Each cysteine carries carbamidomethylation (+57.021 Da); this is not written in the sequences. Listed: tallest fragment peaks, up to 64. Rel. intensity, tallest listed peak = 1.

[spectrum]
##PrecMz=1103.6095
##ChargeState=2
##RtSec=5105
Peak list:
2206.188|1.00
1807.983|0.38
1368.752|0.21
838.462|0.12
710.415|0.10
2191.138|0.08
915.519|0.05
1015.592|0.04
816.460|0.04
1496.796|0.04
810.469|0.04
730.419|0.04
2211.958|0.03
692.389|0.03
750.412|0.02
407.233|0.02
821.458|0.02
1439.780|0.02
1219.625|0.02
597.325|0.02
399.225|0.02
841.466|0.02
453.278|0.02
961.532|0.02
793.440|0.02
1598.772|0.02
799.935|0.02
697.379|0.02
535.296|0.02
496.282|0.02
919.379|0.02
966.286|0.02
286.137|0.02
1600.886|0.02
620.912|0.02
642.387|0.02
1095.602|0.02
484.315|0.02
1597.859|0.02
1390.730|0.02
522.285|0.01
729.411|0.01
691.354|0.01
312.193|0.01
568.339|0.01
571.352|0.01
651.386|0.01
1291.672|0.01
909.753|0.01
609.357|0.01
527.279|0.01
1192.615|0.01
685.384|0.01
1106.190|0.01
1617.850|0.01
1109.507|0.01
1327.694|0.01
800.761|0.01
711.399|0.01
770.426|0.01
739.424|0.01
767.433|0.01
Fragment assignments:
484.32	y4
571.35	y5
642.39	y6
729.41	y7
816.46	y8
915.52	y9
1368.75	y13
1439.78	y14
1496.80	y15
1597.86	y16
1807.98	y18
286.14	b3
399.23	b4
496.28	b5
609.36	b6
710.42	b7
767.43	b8
838.46	b9
1192.62	b12
1291.67	b13
1390.73	b14
711.40	y14-H2O^2+
692.39	b7-H2O
1617.85	b17-H2O
810.47	a9
2206.19	parent
Candidate sequences:
1) GLDLPITGAPEQVVSSASPVIR 0.99
Modifications: none
Elemental formula: C97H164N26O32
Calculated mass: 2205.2005 Da
Error: +1.8 ppm
Cleavages seen: 14 of 21
Measured neutral mass: 2205.204 Da
Residues the ladder does not order: G1-D3, P10-Q12, P19-R22

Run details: The peptides result from digestion with trypsin. Spectra from timsTOF Pro.